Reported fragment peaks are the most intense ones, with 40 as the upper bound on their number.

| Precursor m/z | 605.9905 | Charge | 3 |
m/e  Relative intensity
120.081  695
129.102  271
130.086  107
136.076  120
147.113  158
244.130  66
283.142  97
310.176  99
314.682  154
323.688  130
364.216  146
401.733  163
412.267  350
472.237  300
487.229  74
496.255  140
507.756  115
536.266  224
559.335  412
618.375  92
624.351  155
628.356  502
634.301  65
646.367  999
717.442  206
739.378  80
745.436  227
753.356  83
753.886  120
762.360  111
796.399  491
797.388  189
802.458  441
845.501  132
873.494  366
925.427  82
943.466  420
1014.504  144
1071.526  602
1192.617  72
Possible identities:
#1 RAAIFSVGAFGDKWYK	0.99
Chemical formula: C87H126N22O21; Monoisotopic mass: 1814.9468 Da; Cleavages seen: 12 of 15; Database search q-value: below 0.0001; Taxon: Akkermansia muciniphila; Residues whose order the peaks leave open: R1-I4
Interpreted peaks: 120.081 Imm-F | 129.102 y1-H2O | 130.086 y1-NH3 | 136.076 Imm-Y | 147.113 y1 | 244.130 DK internal | 310.176 y2 | 314.682 b6-H2O++ | 323.688 b6++ | 364.216 b7-H2O++ | 401.733 b8++ | 412.267 b4 | 472.237 y7++ | 487.229 GDKW internal | 496.255 y3 | 507.756 y8++ | 536.266 y9++ | 559.335 b5 | 618.375 a6 | 624.351 y4 | 628.356 b6-H2O | 646.367 b6 | 717.442 a7 | 739.378 y5 | 745.436 b7 | 796.399 y6 | 802.458 b8 | 845.501 a9 | 873.494 b9 | 943.466 y7 | 1014.504 y8 | 1071.526 y9 | 1192.617 b12

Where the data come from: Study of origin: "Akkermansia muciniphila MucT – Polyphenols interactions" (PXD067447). Origin (species): Akkermansia muciniphila ATCC BAA-835. The sample: strain: MucT (ATCC BAA-835); material: cells; medium: basal medium; treatment: vehicle control; time: 21 h. Protein cleavage by trypsin. Instrument: Orbitrap Exploris 480; fragmentation: HCD.